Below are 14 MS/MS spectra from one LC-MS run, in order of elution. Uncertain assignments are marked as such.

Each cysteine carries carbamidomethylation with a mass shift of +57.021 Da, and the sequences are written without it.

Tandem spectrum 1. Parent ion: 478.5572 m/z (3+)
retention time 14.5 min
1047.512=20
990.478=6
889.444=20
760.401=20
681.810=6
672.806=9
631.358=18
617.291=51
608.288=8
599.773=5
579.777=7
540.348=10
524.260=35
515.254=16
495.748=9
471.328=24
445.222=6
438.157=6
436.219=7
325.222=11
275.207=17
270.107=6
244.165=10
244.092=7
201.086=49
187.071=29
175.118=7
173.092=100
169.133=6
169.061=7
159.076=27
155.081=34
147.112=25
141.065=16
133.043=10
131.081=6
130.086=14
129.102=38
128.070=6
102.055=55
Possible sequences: unassigned

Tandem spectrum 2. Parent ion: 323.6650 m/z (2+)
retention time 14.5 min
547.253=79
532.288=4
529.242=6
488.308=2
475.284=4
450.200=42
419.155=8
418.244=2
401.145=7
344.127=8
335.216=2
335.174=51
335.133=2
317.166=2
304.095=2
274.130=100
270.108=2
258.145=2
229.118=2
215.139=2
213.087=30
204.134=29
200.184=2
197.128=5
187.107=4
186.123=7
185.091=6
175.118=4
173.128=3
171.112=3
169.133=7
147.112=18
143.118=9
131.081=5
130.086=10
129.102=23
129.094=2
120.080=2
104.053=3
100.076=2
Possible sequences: unidentified

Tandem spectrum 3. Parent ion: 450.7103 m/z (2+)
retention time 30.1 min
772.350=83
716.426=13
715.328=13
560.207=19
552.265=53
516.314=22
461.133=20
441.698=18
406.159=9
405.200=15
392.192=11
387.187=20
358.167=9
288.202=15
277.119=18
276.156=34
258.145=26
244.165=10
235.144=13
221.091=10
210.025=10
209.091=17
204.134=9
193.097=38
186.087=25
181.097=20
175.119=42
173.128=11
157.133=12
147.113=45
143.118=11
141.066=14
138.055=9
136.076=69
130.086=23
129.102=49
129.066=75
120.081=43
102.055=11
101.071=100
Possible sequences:
* GAGYFEEK, 95%
Cleavages seen: 6 of 7
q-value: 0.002
Peak annotations: 147.113 is y(1), 276.156 is y(2), 405.200 is y(3), 552.265 is y(4), 715.328 is y(5), 358.167 is y(5)²⁺, 772.350 is y(6), 129.066 is b(2), 186.087 is b(3), 129.102 is y(1)-H2O, 130.086 is y(1)-NH3, 258.145 is y(2)-H2O, 387.187 is y(3)-H2O, 101.071 is a(2), 441.698 is prec-H2O²⁺, 193.097 is internal-GY-CO, 221.091 is internal-GY, 277.119 is internal-FE, 406.159 is internal-FEE, 102.055 is imm. E, 120.081 is imm. F, 136.076 is imm. Y

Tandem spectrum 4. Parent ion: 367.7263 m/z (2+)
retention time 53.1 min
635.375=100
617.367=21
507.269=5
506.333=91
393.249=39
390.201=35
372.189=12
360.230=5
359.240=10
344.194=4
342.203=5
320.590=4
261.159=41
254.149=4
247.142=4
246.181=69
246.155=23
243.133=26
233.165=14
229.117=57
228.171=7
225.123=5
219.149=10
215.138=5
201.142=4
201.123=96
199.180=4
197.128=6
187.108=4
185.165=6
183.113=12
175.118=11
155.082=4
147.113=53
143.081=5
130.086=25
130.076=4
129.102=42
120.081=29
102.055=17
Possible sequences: unidentified

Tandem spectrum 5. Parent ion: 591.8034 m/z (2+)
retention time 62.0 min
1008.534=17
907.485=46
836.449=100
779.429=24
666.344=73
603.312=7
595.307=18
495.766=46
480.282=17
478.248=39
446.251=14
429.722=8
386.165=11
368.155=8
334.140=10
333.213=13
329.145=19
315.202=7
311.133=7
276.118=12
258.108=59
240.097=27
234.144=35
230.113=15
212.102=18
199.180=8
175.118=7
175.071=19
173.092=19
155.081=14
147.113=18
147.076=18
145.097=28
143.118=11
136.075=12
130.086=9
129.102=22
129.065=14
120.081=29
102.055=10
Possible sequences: not identified

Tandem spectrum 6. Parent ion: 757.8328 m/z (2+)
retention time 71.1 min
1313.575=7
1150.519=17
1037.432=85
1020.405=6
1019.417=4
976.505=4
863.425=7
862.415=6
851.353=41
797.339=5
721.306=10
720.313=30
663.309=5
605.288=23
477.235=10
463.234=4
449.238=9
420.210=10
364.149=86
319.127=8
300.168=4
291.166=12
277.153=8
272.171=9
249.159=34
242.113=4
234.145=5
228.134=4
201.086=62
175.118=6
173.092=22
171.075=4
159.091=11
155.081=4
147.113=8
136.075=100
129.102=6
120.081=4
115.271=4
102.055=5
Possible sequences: unassigned

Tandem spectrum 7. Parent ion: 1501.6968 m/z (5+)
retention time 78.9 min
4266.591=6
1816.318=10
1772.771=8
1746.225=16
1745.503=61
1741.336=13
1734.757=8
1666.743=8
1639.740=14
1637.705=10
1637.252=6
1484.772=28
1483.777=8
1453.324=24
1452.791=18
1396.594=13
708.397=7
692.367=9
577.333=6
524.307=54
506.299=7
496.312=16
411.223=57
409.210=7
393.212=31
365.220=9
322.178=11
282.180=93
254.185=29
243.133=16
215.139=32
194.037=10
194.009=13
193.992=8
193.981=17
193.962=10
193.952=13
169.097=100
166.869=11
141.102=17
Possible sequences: not identified

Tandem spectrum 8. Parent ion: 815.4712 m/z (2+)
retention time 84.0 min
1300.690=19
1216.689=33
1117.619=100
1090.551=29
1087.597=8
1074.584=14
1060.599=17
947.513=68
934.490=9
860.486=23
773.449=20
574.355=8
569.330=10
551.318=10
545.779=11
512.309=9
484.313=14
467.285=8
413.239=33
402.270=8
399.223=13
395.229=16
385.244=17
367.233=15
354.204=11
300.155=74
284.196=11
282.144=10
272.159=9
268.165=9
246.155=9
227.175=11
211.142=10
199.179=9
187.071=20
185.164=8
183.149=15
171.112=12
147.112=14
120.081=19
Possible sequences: no peptide assigned
Part of the spectrum fits: EGLLVGISSGAATAAAIK [z=2] - 147.112 is y(1), 187.071 is b(2), 300.155 is b(3), 402.270 is y(4), 413.239 is b(4), 512.309 is b(5), 569.330 is b(6), 574.355 is y(6), 773.449 is y(9), 860.486 is y(10), 947.513 is y(11), 1060.599 is y(12), 1117.619 is y(13), 1216.689 is y(14)

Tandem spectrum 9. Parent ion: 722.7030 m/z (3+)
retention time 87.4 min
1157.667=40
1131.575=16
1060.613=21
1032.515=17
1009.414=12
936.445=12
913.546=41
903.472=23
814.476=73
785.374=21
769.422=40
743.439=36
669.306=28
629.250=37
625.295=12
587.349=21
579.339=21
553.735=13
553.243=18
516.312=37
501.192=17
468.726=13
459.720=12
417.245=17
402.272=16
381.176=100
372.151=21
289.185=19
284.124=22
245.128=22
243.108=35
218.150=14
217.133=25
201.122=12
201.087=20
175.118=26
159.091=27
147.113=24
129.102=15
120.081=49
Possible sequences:
* NQEEQPPADPFVANLVLER, 90%
Cleavages seen: 12 of 18
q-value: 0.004
Peak annotations: 175.118 is y(1), 417.245 is y(3), 516.312 is y(4), 743.439 is y(6), 814.476 is y(7), 913.546 is y(8), 1060.613 is y(9), 1157.667 is y(10), 579.339 is y(10)²⁺, 769.422 is y(14)²⁺, 243.108 is b(2), 372.151 is b(3), 501.192 is b(4), 629.250 is b(5), 1009.414 is b(9), 217.133 is internal-PF-CO, 245.128 is internal-PF, 284.124 is internal-PAD, 381.176 is internal-PPAD, 625.295 is internal-PPADPF, 120.081 is imm. F

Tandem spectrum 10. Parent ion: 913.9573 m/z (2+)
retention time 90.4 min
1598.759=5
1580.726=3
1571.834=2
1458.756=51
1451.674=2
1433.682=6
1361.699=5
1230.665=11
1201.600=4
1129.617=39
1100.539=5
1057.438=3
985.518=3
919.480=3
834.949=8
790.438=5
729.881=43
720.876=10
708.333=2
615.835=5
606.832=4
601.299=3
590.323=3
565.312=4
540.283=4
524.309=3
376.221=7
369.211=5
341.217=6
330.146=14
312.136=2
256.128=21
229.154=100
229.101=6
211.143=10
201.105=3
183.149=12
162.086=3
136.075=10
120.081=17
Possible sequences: none found
Part of the spectrum fits: SAPLPMTPLESLASSAVR [z=2] - 256.128 is b(3), 369.211 is b(4), 590.323 is y(6), 790.438 is y(8), 919.480 is y(9), 1129.617 is y(11), 1230.665 is y(12), 1458.756 is y(14)

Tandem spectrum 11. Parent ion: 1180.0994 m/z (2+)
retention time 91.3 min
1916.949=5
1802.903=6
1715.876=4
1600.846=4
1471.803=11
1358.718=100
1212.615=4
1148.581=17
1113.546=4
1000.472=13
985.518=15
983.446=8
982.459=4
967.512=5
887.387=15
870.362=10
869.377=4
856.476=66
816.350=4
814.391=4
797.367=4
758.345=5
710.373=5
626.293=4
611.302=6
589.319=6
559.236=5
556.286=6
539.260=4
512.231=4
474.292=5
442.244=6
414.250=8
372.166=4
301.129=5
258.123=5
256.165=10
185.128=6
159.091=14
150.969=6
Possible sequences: none found

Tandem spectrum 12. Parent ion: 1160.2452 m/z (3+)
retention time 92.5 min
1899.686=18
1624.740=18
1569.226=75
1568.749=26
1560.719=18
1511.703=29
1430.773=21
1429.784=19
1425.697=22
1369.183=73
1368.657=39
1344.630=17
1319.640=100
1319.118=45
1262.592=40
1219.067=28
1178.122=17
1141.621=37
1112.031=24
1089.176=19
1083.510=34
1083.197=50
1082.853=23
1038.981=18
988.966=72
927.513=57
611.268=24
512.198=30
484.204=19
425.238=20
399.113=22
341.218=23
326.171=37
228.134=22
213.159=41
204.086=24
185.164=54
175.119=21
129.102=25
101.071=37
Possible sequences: unidentified

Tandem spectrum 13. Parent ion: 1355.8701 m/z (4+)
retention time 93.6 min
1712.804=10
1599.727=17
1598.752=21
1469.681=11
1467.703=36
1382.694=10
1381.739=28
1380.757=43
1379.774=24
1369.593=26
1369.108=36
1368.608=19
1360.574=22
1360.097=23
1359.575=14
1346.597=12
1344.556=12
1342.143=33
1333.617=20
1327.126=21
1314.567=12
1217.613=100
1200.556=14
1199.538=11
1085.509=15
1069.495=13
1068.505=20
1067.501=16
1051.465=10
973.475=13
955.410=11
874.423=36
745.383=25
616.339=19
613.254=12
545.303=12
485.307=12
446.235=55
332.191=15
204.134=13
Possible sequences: no peptide assigned

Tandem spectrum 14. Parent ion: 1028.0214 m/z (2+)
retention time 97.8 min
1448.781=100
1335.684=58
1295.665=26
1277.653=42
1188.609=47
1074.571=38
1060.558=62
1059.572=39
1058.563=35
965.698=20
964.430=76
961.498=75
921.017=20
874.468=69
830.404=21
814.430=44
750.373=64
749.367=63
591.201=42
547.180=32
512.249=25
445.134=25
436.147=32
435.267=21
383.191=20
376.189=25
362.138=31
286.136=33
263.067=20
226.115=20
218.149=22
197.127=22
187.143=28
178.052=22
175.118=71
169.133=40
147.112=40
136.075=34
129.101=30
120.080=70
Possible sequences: no peptide assigned

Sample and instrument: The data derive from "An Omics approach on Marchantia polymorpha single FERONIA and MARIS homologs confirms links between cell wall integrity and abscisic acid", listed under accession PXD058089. Organism: Marchantia polymorpha. The study compares Marchantia polymorpha knock-down mutants of the FERONIA homolog (Mpfer-1) and the MARIS homolog (Mpmri-1) with wild-type Tak-1 and Tak-2 by transcriptomics and proteomics. It asks how these cell wall integrity components regulate defense and abscisic acid responses. Thalli with rhizoids ground, urea/DTT extraction, chloroform-methanol precipitation, trypsin digest; pooled library SCX StageTip fractionation; EASY-nLC 1200 C18 nanoLC, Q Exactive Plus, data-dependent Top15 HCD. Conditions of this sample: run type: fraction series; material: thallus with rhizoids; pooled conditions: Tak-1, Tak-2, Mpfer-1, Mpmri-1; extract: strong cation exchange fractionation; fraction: SCX fraction 5. The sample was digested using trypsin. Acquisition details: instrument Q Exactive Plus, fragmentation HCD.